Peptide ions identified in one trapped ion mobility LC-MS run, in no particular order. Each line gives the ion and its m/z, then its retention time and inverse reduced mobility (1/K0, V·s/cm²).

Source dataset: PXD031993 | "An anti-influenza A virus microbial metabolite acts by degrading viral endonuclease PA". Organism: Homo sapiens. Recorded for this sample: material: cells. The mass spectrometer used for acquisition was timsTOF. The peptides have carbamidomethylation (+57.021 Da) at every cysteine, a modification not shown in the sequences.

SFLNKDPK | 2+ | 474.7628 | 12.0 min | 0.850
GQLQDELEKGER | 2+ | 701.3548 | 22.2 min | 1.008
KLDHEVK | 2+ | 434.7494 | 6.1 min | 0.802
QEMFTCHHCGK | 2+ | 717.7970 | 8.0 min | 0.977
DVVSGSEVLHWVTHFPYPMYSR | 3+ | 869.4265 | 83.3 min | 1.042
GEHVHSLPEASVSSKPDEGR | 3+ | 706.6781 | 12.6 min | 0.961
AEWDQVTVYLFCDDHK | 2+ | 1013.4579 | 74.9 min | 1.179
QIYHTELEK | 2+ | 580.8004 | 14.4 min | 0.927
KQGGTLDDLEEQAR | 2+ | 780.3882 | 25.1 min | 1.035
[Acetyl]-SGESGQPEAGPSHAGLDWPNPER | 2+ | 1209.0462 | 47.5 min | 1.260
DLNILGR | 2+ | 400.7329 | 44.6 min | 0.766
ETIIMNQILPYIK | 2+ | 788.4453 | 80.3 min | 1.051
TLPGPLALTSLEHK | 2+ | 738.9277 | 59.8 min | 1.092
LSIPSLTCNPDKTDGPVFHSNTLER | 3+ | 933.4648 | 54.6 min | 1.032
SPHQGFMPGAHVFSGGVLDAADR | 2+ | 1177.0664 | 51.6 min | 1.302
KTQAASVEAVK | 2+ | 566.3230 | 8.0 min | 0.940
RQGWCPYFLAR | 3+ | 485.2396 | 50.8 min | 0.771
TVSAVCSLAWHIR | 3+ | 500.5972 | 51.6 min | 0.846
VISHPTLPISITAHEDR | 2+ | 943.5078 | 43.0 min | 1.174
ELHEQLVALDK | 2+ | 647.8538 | 33.3 min | 0.964
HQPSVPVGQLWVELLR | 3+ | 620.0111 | 81.5 min | 0.821
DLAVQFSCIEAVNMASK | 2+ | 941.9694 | 71.8 min | 1.151
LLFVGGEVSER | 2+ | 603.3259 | 51.4 min | 0.946
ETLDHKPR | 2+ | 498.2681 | 6.6 min | 0.858
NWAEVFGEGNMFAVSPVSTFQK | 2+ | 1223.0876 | 85.3 min | 1.298
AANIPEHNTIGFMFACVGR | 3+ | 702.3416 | 65.2 min | 0.983
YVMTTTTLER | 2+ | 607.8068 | 32.1 min | 0.916
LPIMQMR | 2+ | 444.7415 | 40.9 min | 0.820
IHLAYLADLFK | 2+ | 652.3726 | 76.6 min | 0.963
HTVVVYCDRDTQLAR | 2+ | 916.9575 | 21.2 min | 1.169
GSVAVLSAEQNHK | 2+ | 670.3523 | 16.5 min | 1.004
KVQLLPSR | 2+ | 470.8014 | 21.6 min | 0.819
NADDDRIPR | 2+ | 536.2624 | 9.4 min | 0.861
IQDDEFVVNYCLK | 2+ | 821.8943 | 57.6 min | 1.066
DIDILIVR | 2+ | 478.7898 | 66.5 min | 0.836
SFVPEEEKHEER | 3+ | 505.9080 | 10.7 min | 0.810
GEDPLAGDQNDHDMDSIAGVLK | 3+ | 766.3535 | 57.9 min | 0.935
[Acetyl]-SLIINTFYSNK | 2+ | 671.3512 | 84.2 min | 0.970
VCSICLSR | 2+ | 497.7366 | 24.8 min | 0.843
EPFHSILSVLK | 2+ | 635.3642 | 64.4 min | 0.956
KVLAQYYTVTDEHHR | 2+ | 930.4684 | 19.0 min | 1.176
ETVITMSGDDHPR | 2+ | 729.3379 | 21.5 min | 1.037
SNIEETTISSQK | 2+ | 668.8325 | 17.0 min | 0.958
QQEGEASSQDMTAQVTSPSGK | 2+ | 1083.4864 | 21.5 min | 1.195
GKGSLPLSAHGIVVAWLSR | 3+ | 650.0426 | 67.8 min | 0.873
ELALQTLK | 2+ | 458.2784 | 38.2 min | 0.837
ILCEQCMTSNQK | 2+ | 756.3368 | 18.8 min | 1.019
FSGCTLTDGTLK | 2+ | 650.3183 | 35.7 min | 0.949
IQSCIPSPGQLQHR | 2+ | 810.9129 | 31.1 min | 1.069
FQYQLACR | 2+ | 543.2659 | 31.8 min | 0.890
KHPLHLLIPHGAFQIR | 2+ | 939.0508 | 40.8 min | 1.191
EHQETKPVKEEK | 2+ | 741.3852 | 3.5 min | 1.002
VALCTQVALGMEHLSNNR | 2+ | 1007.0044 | 55.3 min | 1.247
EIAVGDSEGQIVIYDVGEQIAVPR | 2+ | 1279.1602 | 79.9 min | 1.344
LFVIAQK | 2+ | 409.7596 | 37.3 min | 0.768
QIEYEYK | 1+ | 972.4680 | 19.9 min | 1.122
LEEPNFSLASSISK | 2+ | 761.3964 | 57.3 min | 1.052
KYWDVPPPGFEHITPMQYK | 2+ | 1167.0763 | 59.3 min | 1.299
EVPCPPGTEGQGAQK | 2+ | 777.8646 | 16.6 min | 1.014
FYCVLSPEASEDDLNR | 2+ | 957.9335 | 54.0 min | 1.133
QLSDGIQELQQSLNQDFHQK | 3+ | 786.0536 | 69.2 min | 0.990
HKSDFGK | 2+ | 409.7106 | 2.5 min | 0.795
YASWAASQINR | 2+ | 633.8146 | 32.4 min | 0.936
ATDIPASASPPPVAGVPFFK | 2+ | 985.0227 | 74.0 min | 1.162
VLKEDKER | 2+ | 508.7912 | 5.0 min | 0.853
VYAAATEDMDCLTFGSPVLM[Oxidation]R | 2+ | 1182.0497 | 71.2 min | 1.264
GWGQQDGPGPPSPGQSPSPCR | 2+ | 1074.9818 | 31.1 min | 1.183